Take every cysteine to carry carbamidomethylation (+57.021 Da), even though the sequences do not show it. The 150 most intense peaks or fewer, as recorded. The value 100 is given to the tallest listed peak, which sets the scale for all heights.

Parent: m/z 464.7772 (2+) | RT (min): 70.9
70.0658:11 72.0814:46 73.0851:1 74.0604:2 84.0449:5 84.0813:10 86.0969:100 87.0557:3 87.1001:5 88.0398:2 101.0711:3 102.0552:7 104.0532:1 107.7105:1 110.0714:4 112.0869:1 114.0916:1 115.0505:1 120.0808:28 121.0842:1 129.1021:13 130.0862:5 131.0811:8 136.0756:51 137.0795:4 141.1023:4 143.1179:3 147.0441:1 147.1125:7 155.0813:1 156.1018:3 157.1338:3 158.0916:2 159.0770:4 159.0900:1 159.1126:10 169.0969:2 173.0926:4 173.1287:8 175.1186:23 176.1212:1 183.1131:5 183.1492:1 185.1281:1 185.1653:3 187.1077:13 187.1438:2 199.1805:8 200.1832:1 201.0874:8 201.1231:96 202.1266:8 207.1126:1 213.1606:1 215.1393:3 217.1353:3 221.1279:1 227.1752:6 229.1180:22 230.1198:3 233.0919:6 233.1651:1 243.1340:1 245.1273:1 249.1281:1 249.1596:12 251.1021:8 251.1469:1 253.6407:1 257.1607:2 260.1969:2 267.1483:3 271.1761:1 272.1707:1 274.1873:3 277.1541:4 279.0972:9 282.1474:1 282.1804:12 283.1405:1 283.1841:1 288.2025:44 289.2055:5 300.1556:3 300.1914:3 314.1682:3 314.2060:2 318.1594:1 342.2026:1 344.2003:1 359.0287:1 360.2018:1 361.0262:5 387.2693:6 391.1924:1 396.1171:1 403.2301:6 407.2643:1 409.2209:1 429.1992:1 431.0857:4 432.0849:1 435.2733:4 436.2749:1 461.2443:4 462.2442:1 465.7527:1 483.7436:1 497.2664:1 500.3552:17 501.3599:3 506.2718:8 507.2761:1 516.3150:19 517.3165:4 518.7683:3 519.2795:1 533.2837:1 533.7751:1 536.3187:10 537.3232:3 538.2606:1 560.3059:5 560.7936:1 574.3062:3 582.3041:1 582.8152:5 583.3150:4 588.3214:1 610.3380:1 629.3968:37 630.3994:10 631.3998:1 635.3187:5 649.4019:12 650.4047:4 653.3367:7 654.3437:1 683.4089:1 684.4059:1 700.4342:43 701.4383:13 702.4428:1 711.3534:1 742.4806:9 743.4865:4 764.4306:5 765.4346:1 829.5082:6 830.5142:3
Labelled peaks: 72.0814 imm(V) | 73.0851 imm(V) iso1 | 84.0449 imm(E-H2O) | 86.0969 imm(L/I) | 87.1001 imm(L/I) iso1 | 88.0398 a1 | 102.0552 imm(E) | 112.0869 imm(R-NH3) | 157.1338 internal IA-CO | 158.0916 y1-NH3 | 173.0926 internal AE-CO | 175.1186 y1 | 176.1212 y1 iso1 | 185.1281 internal IA | 185.1653 internal IV-CO | 199.1805 internal LI-CO | 200.1832 internal LI-CO iso1 | 201.0874 internal AE | 201.1231 a2 | 202.1266 a2 iso1 | 213.1606 internal IV | 215.1393 internal EL-CO | 227.1752 internal LI | 229.1180 b2 | 230.1198 b2 iso1 | 243.1340 internal EL | 257.1607 y2-NH3 | 274.1873 y2 | 282.1474 b3-H2O | 300.1556 b3 | 314.1682 internal IAE | 387.2693 y3 | 407.2643 y7²⁺ | 429.1992 b4 | 500.3552 y4 | 501.3599 y4 iso1 | 629.3968 y5 | 630.3994 y5 iso1 | 631.3998 y5 iso2 | 683.4089 y6-NH3 | 700.4342 y6 | 701.4383 y6 iso1 | 702.4428 y6 iso2
Ranked matches:
  DIAELIVR | very strong
Mods: none
Backbone bonds with an ion: 7 of 7
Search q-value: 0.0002
Protein match: Nuclear pore complex protein Nup88 (A0A7M7LJU5)
Taxon: Nasonia vitripennis
Measured neutral mass: 927.540 Da
Order not shown by the fragments: none
Looks chimeric with: VSILLDIR, charge 2, m/z 464.80; its peaks: 187.1077 b2 | 288.2025 y2 | 300.1914 b3 | 403.2301 y3 | 516.3150 y4 | 742.4806 y6 | 829.5082 y7

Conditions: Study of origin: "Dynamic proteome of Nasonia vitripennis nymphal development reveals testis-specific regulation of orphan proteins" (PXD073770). The specimen is from Nasonia vitripennis. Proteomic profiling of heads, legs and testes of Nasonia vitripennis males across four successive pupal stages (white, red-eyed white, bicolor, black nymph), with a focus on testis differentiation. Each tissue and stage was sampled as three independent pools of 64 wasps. enzyme=trypsin. What were the spectra measured on? Q Exactive HF.